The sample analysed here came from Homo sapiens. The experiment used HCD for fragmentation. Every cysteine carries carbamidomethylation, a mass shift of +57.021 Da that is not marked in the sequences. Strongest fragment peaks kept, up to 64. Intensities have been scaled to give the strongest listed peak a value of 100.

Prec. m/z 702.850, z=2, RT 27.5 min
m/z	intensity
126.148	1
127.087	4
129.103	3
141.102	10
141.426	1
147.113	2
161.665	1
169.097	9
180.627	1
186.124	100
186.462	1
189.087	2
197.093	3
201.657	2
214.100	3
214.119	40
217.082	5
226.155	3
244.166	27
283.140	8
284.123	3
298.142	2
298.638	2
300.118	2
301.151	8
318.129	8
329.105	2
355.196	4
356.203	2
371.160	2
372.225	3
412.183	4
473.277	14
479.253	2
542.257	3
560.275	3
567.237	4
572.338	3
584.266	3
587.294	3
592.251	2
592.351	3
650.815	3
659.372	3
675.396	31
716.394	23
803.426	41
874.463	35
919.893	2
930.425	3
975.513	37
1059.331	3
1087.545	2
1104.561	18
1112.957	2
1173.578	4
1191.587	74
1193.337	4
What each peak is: 186.124 a2; 1191.587 y12; 803.426 y8; 214.119 b2; 975.513 y10; 874.463 y9; 244.166 y2; 716.394 y7; 1104.561 y11; 473.277 y4; 301.151 b3; 283.140 b3-H2O; 318.129 int. SET; 217.082 int. SE; 412.183 b4-H2O; 1173.578 y12-H2O; 355.196 y3-NH3; 572.338 y5; 659.372 y6; 197.093 b2-NH3; 587.294 y12-H2O++; 372.225 y3; 284.123 b3-NH3; 584.266 b6-H2O; 129.103 y1-H2O; 226.155 y2-H2O; 479.253 y10-H2O++; 300.118 int. SET-H2O; 147.113 y1; 189.087 int. SE-CO
Putative peptide: NVSETASGSVTQPK, secure
Mods: none
Formula: C57H97N17O24
Theoretical neutral mass: 1403.6892 Da
Cleavages seen: 12 of 13
Source protein: CD2-associated protein (CD2AP, Q9Y5K6)
Location: 196-209
Species: Homo sapiens
Order not shown by the fragments: N1-V2